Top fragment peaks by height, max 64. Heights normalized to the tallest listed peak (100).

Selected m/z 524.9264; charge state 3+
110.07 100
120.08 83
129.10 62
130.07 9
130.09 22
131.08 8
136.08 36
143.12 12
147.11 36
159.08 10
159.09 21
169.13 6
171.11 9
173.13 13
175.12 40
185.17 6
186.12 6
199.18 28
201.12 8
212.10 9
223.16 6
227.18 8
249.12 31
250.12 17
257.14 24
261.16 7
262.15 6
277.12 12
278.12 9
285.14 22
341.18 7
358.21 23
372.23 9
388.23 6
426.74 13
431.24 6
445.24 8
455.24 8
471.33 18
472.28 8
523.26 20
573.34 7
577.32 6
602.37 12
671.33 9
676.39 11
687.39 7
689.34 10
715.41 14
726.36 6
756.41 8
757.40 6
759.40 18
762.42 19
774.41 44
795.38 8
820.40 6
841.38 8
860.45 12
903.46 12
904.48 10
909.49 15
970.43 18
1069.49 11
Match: IINYVEDEEHGVR
ID confidence: 99%
Runners-up: none
Chemical formula: C68H105N19O24
Precursor mass error: -0.4 ppm
Neutral mass: 1571.757 Da
Fragment annotation:
110.07	Imm-H
136.08	Imm-Y
175.12	y(1)
199.18	a(2)
227.18	b(2)
726.36	y(6)
841.38	y(7)
970.43	y(8)
1069.49	y(9)
Likely interfering peptide: HFGLFSPNK/2 at m/z 523.77, with y(1) 147.11, y(2) 261.16, b(2) 285.14, y(3) 358.21, y(4) 445.24, b(4) 455.24, b(6) 689.34, y(7) 762.42, y(8) 909.49

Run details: Peptides were produced with trypsin as the protease. MS/MS fragmentation: HCD.